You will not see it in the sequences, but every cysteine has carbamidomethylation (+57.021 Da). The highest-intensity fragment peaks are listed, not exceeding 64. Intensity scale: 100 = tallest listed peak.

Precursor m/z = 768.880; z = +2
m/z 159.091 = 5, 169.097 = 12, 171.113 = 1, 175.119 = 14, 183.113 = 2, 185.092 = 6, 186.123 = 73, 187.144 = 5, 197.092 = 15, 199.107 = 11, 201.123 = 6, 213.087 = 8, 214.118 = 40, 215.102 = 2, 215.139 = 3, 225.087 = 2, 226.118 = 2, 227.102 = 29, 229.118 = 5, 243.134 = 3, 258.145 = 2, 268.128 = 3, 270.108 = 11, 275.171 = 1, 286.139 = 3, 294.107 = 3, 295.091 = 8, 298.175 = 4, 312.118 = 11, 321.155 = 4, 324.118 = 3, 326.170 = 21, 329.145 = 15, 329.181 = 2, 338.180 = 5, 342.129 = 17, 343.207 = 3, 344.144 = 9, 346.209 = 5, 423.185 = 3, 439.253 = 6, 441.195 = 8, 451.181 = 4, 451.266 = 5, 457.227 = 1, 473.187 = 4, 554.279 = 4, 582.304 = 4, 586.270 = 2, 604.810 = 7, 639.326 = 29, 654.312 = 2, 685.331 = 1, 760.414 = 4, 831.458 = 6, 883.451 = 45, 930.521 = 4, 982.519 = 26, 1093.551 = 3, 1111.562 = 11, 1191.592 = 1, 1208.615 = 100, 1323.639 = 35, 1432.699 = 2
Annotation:
* 175.119 = y1 +R
* 338.180 = y2 +Y
* 451.266 = y3 +L
* 582.304 = y4 +M
* 639.326 = y5 +G
* 883.451 = y7 +LM
* 982.519 = y8 +V
* 1111.562 = y9 +E
* 1208.615 = y10 +P
* 604.810 = y10++
* 1323.639 = y11 +D
* 214.118 = b2 +NV
* 329.145 = b3 +D
* 654.312 = b6 +PEV
* 321.155 = y2-NH3
* 1093.551 = y9-H2O
* 1191.592 = y10-NH3
* 197.092 = b2-NH3
* 312.118 = b3-NH3
* 186.123 = a2
* 185.092 = int. DP-CO
* 199.107 = int. PE-CO
* 213.087 = int. DP
* 215.102 = int. VD
* 227.102 = int. PE
* 324.118 = int. DPE-H2O
* 326.170 = int. PEV
* 342.129 = int. DPE
* 439.253 = int. PEVL
* 441.195 = int. VDPE
What it could be:
1. NVDPEVLMGMLYR (prob. 0.99)
Theoretical neutral mass: 1535.7476 Da
Intensity explained: 80%
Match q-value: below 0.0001
Further peaks fit a co-eluting peptide: LDDIEVPTSWSQVASDVIAQK [z=3] - b2 229.118, y2 275.171, b3 344.144, y3 346.209, b4 457.227, b5 586.270, y7 760.414, y8 831.458, y9 930.521

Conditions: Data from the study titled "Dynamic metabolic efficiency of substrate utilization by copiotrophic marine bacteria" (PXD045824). Species listed for the study: Alteromonas macleodii and Ruegeria pomeroyi DSS-3. The sample: strain: DSS-3; material: cells; medium: acetate. The protease here was trypsin. Mass spectrometer: Orbitrap Fusion.